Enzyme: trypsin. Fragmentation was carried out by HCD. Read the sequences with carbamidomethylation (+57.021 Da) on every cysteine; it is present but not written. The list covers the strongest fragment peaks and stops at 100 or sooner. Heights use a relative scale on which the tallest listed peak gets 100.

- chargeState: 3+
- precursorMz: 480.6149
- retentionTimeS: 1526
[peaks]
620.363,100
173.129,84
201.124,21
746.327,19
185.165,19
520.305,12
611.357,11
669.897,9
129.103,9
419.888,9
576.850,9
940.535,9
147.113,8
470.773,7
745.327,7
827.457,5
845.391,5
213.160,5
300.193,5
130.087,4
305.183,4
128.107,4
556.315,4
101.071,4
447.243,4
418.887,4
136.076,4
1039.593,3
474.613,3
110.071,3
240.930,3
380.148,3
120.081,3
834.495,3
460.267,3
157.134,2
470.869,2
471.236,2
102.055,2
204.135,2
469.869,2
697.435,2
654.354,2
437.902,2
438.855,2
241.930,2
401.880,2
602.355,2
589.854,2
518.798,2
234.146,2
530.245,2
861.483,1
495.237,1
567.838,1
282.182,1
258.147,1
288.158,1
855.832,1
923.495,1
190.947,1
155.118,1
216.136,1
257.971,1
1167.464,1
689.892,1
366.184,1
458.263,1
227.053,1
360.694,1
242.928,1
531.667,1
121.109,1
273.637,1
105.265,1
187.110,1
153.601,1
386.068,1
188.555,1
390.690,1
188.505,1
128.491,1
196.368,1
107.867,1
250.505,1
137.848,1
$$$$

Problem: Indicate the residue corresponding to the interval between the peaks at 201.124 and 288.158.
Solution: The match is serine (S): gap 87.034, residue mass 87.032.

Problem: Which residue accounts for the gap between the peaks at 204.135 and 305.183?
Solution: They sit 101.048 apart, and that matches threonine (T) (residue mass 101.048).

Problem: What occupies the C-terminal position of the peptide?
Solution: The residue is lysine (K).

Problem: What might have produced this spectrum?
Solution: TVSLVLQRHTTGK
Estimated probability: 0.99
Also possible: none found

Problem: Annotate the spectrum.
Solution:
* 147.113 = y(1)
* 204.135 = y(2)
* 305.183 = y(3)
* 827.457 = y(7)
* 940.535 = y(8)
* 470.773 = y(8)^2
* 520.305 = y(9)^2
* 576.850 = y(10)^2
* 620.363 = y(11)^2
* 669.897 = y(12)^2
* 201.124 = b(2)
* 288.158 = b(3)
* 129.103 = y(1)-H2O
* 130.087 = y(1)-NH3
* 187.110 = y(2)-NH3
* 567.838 = y(10)-H2O^2
* 611.357 = y(11)-H2O^2
* 173.129 = a(2)
* 474.613 = precursor-H2O^3
* 185.165 = internal LV-CO
* 213.160 = internal LV
* 282.182 = internal VSL-H2O
* 300.193 = internal VSL
* 101.071 = Imm-Q
* 110.071 = Imm-H